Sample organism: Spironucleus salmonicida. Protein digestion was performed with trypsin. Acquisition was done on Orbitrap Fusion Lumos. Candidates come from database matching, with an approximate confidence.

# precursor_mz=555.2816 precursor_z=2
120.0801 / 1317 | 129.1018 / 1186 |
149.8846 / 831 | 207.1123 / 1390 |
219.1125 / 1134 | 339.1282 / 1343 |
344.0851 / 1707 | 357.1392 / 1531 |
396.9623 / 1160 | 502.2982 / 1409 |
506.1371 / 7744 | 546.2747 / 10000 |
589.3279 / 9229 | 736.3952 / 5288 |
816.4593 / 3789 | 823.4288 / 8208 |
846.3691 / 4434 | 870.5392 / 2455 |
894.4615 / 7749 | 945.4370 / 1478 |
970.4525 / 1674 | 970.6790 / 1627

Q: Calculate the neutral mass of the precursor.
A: A neutral mass of 1108.549 Da follows from (m/z − 1.00728) × 2.

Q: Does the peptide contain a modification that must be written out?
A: No reportable modification.

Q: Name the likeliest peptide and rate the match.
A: QSASFSQQVK
Reliability: 0.99

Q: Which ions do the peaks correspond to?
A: 502.30 -> y4 | 589.33 -> y5 | 736.40 -> y6 | 823.43 -> y7 | 894.46 -> y8 | 129.10 -> y1-H2O | 357.14 -> b4-NH3 | 846.37 -> b8-H2O | 945.44 -> b9-H2O | 546.27 -> parent-H2O++ | 120.08 -> imm. F